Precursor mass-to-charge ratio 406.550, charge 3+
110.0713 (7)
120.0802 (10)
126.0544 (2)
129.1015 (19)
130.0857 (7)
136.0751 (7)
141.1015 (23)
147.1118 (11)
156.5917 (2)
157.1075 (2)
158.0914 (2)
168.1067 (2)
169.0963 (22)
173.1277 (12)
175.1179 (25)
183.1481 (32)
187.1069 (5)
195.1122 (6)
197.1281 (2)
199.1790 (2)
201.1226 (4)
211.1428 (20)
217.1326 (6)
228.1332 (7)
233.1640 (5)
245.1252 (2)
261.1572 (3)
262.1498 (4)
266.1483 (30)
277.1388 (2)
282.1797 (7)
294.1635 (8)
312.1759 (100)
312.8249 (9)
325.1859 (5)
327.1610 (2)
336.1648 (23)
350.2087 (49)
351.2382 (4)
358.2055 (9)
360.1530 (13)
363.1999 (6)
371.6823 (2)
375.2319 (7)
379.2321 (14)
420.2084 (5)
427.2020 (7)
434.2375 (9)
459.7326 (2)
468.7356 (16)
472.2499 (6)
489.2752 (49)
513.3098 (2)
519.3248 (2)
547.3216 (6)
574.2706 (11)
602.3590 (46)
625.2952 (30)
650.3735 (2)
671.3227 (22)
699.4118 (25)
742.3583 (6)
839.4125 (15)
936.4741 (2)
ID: IPAPPAPFDHR [0.99]
Elemental formula: C57H84N16O14; Theoretical neutral mass: 1216.6353 Da; Measured neutral mass: 1216.628 Da; Residues whose order the peaks leave open: I1-P2
Fragment assignments:
ion	m/z
immonium H	110.07
immonium F	120.08
PA-CO internal	141.10
y2 2+	156.59
y1-H2O	157.11
y1-NH3	158.09
PA internal	169.10
y1	175.12
a2	183.15
PP internal	195.11
b2	211.14
PF-CO internal	217.13
PF internal	245.13
PAP internal	266.15
b3	282.18
y2-H2O	294.16
y2	312.18
y8 3+	312.82
y5-H2O 2+	327.16
y5 2+	336.16
a4	351.24
PFD internal	360.15
PAPP internal	363.20
y6 2+	371.68
b4	379.23
y7 2+	420.21
y3	427.20
PAPPA internal	434.24
y8-H2O 2+	459.73
y8 2+	468.74
a6	519.32
b6	547.32
y4	574.27
PPAPFD internal	625.30
y5	671.32
y6	742.36
y7	839.41

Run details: Derived from Homo sapiens. Peptide fragmentation: HCD.